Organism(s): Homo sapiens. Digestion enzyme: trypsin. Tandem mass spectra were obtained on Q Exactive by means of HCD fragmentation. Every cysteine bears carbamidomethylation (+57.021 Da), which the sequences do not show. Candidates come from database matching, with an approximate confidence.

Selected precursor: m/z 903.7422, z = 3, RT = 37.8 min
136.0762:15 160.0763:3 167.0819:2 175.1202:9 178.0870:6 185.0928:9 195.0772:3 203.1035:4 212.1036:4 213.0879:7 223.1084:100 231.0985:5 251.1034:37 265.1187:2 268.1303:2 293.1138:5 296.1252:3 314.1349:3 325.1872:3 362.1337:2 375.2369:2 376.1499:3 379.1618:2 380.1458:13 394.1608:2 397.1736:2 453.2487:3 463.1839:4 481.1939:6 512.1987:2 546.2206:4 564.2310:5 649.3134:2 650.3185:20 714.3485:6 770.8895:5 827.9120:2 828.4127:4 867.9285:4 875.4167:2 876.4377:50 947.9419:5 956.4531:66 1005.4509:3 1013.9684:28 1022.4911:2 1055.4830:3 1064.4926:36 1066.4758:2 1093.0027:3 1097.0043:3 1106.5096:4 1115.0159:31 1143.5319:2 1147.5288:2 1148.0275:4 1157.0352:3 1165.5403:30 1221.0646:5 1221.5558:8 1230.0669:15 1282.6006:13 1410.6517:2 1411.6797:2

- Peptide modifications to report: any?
  Modifications to report: none.

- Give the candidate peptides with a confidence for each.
  SYETTTDCPNLQPYFSRCNSIR [99%]

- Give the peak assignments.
  175.1202 (y1) | 375.2369 (y3) | 649.3134 (y5) | 650.3185 (y10++) | 714.3485 (y11++) | 770.8895 (y12++) | 827.9120 (y13++) | 876.4377 (y14++) | 956.4531 (y15++) | 1013.9684 (y16++) | 1064.4926 (y17++) | 1115.0159 (y18++) | 1165.5403 (y19++) | 1230.0669 (y20++) | 251.1034 (b2) | 380.1458 (b3) | 481.1939 (b4) | 875.4167 (y7-NH3) | 1022.4911 (y8-NH3) | 1282.6006 (y10-NH3) | 1410.6517 (y11-NH3) | 867.9285 (y14-NH3++) | 947.9419 (y15-NH3++) | 1005.4509 (y16-NH3++) | 1055.4830 (y17-H2O++) | 1106.5096 (y18-NH3++) | 1157.0352 (y19-NH3++) | 1221.0646 (y20-H2O++) | 1221.5558 (y20-NH3++) | 362.1337 (b3-H2O) | 463.1839 (b4-H2O) | 564.2310 (b5-H2O) | 223.1084 (a2) | 185.0928 (int TT-H2O) | 203.1035 (int TT) | 212.1036 (int PN) | 213.0879 (int ET-H2O) | 231.0985 (int ET) | 265.1187 (int YE-CO) | 293.1138 (int YE) | 325.1872 (int PNL) | 376.1499 (int YET-H2O) | 394.1608 (int YET) | 453.2487 (int PNLQ) | 136.0762 (imm. Y) | 828.4127 (y13++ iso1)

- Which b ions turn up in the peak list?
  b2, b3 and b4.